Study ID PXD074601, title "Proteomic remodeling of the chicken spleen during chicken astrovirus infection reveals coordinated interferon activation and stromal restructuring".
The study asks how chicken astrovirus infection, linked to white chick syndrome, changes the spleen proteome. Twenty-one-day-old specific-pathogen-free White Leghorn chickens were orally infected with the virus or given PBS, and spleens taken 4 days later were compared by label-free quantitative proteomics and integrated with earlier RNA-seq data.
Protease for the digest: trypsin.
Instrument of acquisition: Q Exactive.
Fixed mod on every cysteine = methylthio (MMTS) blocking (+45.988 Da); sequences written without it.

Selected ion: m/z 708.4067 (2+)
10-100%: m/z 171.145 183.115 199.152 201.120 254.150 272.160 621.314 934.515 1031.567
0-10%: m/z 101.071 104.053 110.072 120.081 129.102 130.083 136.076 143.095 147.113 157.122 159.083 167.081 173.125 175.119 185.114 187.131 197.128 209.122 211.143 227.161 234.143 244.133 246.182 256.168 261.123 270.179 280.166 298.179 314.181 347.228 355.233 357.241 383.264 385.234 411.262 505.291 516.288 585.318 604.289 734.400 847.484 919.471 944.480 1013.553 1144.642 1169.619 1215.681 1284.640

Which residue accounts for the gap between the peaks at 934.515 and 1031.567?
That is a gap of 97.052, so it matches proline (P) (residue mass 97.053).

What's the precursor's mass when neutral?
Applying (m/z − 1.00728) × 2 yields 1414.799 Da.

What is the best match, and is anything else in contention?
1. LSALPSLLPYWR (secure, 99%)

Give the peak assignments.
y1: 175.119
y4: 621.314
y5: 734.400
y6: 847.484
y7: 934.515
y8: 1031.567
y8²⁺: 516.288
y9: 1144.642
y10: 1215.681
b3: 272.160
y4-NH3: 604.289
y8-H2O: 1013.553
b2-H2O: 183.115
b3-H2O: 254.150
internal LP: 211.143
internal PY: 261.123
internal LPS-H2O: 280.166
internal LPS: 298.179
internal LPSL: 411.262
Imm-Y: 136.076

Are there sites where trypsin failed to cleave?
No missed cleavages.

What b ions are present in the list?
b3.